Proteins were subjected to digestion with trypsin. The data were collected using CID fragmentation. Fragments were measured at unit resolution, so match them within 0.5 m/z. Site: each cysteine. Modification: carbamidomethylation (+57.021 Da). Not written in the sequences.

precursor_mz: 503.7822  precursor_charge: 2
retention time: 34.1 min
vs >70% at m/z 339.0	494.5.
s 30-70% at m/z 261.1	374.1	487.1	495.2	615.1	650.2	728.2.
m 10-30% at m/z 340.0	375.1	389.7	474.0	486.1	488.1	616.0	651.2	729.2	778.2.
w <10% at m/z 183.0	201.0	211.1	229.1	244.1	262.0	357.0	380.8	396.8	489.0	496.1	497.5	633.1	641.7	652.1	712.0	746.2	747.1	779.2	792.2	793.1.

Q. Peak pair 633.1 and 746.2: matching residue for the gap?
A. Observed 113.1, residue mass 113.1, matched to leucine or isoleucine (L/I).

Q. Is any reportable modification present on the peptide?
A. Nope.

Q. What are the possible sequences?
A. EVQYLINK - 95%

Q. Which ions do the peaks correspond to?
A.
261.1,y2
374.1,y3
487.1,y4
650.2,y5
778.2,y6
389.7,y6^2
229.1,b2
633.1,b5
746.2,b6
211.1,b2-H2O
339.0,b3-H2O
615.1,b5-H2O
728.2,b6-H2O
201.0,a2
494.5,precursor-H2O^2
375.1,y3 isotope
488.1,y4 isotope
616.0,b5-H2O isotope
651.2,y5 isotope
747.1,b6 isotope
779.2,y6 isotope

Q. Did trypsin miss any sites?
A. No.

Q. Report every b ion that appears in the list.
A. b2, b5 and b6.